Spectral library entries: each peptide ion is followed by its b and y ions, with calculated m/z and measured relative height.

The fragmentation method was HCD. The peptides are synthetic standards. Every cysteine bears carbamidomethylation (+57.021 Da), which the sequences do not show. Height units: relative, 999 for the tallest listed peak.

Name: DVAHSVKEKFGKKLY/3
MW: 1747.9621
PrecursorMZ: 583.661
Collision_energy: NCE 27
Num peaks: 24
182.0812 999 y1
215.1026 580 b2
286.1397 97 b3
295.1652 210 y2
378.2262 97 y6²⁺
423.1987 177 b4
423.2602 113 y3
442.2737 129 y7²⁺
497.7694 435 b9²⁺
506.7949 113 y8²⁺
510.2307 113 b5
570.8424 48 y9²⁺
571.3036 242 b10²⁺
608.3766 193 y5
609.2991 81 b6
620.3766 145 y10²⁺
663.8926 741 y11²⁺
727.9094 306 b13²⁺
732.4221 629 y12²⁺
737.3940 64 b7
755.4450 290 y6
767.9407 951 y13²⁺
784.4514 338 b14²⁺
866.4366 97 b8

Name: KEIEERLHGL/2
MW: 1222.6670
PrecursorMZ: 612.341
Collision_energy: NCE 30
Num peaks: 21
132.1019 80 y1
189.1234 40 y2
258.1448 140 b2
326.1823 240 y3
371.2289 130 b3
427.2299 20 y7²⁺
439.2664 40 y4
483.7720 180 y8²⁺
500.2715 80 b4
518.2827 999 b8²⁺
546.7935 330 b9²⁺
548.2933 280 y9²⁺
595.3674 90 y5
629.3141 40 b5
724.4100 290 y6
785.4152 80 b6
853.4526 480 y7
898.4993 120 b7
966.5367 919 y8
1035.5582 30 b8
1095.5793 609 y9

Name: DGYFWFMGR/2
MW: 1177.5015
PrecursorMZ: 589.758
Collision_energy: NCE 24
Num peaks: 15
173.0557 30 b2
175.1190 20 y1
232.1404 110 y2
336.1190 569 b3
348.6679 10 y5²⁺
363.1809 160 y3
422.2021 100 y6²⁺
483.1874 130 b4
503.7338 60 y7²⁺
510.2493 629 y4
669.2667 80 b5
696.3286 999 y5
816.3351 30 b6
843.3970 879 y6
1006.4604 30 y7

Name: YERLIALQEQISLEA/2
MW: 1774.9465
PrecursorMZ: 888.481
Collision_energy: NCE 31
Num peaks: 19
219.0975 270 y2
293.1132 95 b2
332.1816 127 y3
449.2143 143 b3
494.2847 206 b8²⁺
558.8060 333 b9²⁺
562.2984 111 b4
622.8353 380 b10²⁺
675.3824 729 b5
679.3774 254 b11²⁺
722.8934 317 b12²⁺
746.4196 539 b6
859.5036 999 b7
987.5622 856 b8
1116.6047 587 b9
1244.6633 809 b10
1357.7474 555 b11
1444.7794 270 b12
1557.8635 159 b13

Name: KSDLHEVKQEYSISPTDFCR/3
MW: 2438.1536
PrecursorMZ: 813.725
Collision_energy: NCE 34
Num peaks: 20
175.1190 500 y1
331.1612 100 b3
398.1763 117 y6²⁺
482.2180 583 y3
533.2880 100 b9²⁺
581.3042 233 b5
597.2449 117 y4
597.8093 117 b10²⁺
679.3409 100 b11²⁺
698.2927 133 y5
710.3468 250 b6
722.8570 100 b12²⁺
795.3454 999 y6
809.4152 283 b7
882.3774 999 y7
937.5101 117 b8
995.4615 350 y8
1082.4935 450 y9
1245.5569 150 y10
1374.5995 67 y11

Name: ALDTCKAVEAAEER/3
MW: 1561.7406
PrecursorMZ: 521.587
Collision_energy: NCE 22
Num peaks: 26
185.1284 170 b2
252.6243 10 y4²⁺
288.1428 30 y5²⁺
300.1554 40 b3
304.1616 40 y2
352.6641 20 y6²⁺
380.6866 30 b7²⁺
401.2031 10 b4
430.2207 20 b8²⁺
433.2041 70 y3
494.7420 50 b9²⁺
501.7644 10 y9²⁺
504.2412 110 y4
530.2606 30 b10²⁺
575.2784 140 y5
581.7797 60 y10²⁺
632.3035 140 y11²⁺
689.3287 20 b6
689.8170 999 y12²⁺
704.3210 150 y6
746.3590 40 y13²⁺
760.3658 80 b7
803.3893 20 y7
859.4342 50 b8
874.4265 20 y8
988.4768 30 b9

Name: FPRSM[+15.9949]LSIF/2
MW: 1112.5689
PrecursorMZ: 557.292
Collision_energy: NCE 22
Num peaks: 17
166.0863 809 y1
245.1284 20 b2
279.1703 460 y2
366.2024 40 y3
374.6942 130 b6²⁺
401.2296 50 b3
418.2102 609 b7²⁺
474.7522 739 b8²⁺
479.2864 20 y4
483.7575 60 y8²⁺
635.2970 70 b5
713.3538 10 y6
748.3810 310 b6
835.4131 989 b7
869.4550 30 y7
948.4971 999 b8
966.5077 40 y8

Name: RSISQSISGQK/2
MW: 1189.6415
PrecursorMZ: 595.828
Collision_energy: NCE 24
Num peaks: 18
147.1128 655 y1
275.1714 207 y2
332.1928 310 y3
357.2245 103 b3
419.2249 620 y4
430.2352 103 b8²⁺
444.2565 103 b4
522.7753 138 b10²⁺
532.3090 103 y5
572.3151 207 b5
619.3409 138 y6
659.3471 276 b6
772.4312 999 b7
834.4316 103 y8
859.4632 482 b8
916.4847 448 b9
1034.5476 103 y10
1044.5432 930 b10

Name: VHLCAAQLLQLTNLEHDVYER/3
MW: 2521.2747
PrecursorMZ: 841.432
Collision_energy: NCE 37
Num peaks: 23
175.1190 490 y1
237.1346 999 b2
304.1616 60 y2
350.2187 360 b3
390.6947 60 b7²⁺
409.6932 80 y6²⁺
467.2249 70 y3
566.2933 330 y4
581.2864 100 b5
652.3235 80 b6
681.3203 220 y5
780.3821 310 b7
818.3792 360 y6
893.4662 220 b8
947.4218 220 y7
971.5051 50 y16²⁺
1006.5502 150 b9
1060.5059 130 y8
1174.5487 160 y9
1275.5964 300 y10
1388.6804 170 y11
1516.7390 110 y12
1629.8231 100 y13